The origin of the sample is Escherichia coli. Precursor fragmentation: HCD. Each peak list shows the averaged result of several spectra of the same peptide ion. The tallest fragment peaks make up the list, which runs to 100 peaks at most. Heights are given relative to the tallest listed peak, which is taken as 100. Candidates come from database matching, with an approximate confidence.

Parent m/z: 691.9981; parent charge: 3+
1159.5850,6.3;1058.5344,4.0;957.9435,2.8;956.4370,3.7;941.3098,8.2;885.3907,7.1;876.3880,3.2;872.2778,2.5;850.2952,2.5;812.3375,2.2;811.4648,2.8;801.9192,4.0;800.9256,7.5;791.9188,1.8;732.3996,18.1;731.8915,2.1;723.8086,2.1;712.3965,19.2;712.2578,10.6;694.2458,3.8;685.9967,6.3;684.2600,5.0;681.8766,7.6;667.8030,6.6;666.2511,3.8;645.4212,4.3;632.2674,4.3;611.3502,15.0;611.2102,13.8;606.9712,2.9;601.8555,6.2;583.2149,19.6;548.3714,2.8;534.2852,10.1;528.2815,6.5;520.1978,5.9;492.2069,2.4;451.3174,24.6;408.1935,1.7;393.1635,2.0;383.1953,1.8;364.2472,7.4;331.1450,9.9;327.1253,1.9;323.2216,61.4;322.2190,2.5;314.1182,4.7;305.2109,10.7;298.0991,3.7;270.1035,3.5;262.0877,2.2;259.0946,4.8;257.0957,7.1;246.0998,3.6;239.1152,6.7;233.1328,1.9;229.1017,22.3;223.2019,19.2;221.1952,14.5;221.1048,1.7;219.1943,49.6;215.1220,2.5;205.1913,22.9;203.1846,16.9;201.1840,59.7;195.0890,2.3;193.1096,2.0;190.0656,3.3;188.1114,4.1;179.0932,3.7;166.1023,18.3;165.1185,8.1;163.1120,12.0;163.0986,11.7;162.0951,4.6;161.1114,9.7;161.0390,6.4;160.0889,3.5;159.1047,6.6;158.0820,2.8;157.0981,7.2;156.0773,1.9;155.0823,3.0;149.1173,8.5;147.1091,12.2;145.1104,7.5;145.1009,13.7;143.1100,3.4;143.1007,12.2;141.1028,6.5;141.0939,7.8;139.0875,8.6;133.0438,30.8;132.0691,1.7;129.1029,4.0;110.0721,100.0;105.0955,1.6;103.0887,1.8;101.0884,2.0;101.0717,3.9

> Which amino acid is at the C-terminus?
Lysine, i.e. K.

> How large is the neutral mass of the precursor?
In daltons, 2072.972, from (m/z − 1.00728) × 3.

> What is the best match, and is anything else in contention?
[+304.2054]-C[+39.9949]IGC[+57.0215]HTC[+57.0215]SVTC[+57.0215]K[+304.2054] (confidence 99%)

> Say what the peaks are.
ion	m/z
y1+	451.32
y2+	611.35
y3+	712.40
y4+	811.46
y6+	1058.53
y7+	1159.59
b8++	632.27
b11++	812.34
prec-H2O+++	686.00
immonium H	110.07
immonium C(cam)	133.04
intact tag	305.21